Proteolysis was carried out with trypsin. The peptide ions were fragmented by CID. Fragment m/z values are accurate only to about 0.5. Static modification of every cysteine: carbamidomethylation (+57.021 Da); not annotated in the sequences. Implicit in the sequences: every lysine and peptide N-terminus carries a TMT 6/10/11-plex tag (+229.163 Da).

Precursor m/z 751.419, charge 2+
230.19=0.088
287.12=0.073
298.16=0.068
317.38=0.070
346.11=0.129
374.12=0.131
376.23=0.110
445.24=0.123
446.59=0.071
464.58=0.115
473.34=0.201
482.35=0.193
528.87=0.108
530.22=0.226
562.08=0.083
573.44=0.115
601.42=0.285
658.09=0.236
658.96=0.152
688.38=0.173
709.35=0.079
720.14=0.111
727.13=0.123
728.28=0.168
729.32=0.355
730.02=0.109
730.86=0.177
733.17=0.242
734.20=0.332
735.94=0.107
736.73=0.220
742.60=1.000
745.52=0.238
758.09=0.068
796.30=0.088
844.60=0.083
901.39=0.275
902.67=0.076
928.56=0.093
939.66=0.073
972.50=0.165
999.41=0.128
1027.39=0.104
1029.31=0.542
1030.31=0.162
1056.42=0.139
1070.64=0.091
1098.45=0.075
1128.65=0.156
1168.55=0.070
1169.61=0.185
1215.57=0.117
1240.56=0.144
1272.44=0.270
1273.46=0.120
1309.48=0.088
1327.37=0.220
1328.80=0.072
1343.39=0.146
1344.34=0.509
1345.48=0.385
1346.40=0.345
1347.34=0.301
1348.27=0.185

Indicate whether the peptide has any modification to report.
No, none.

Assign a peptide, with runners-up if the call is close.
GSVGAGVGGGAGLASR
Certainty: 0.99

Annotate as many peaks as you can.
y8 688.38, y9 +G 745.52, y10 +V 844.60, y11 +G 901.39, y12 +A 972.50, y13 +G 1029.31, y14 +V 1128.65, y15 +S 1215.57, b1 +G 287.12, b2 +S 374.12, b3 +V 473.34, b4 +G 530.22, b5 +A 601.42, b6 +G 658.09, b10 928.56, b11 +A 999.41, b12 +G 1056.42, b13 +L 1169.61, b14 +A 1240.56, y9-NH3 728.28, b8-H2O 796.30, a2 346.11, a3 445.24, a5 573.44, a7 729.32, precursor-H2O^2 742.60, y13 M+1 1030.31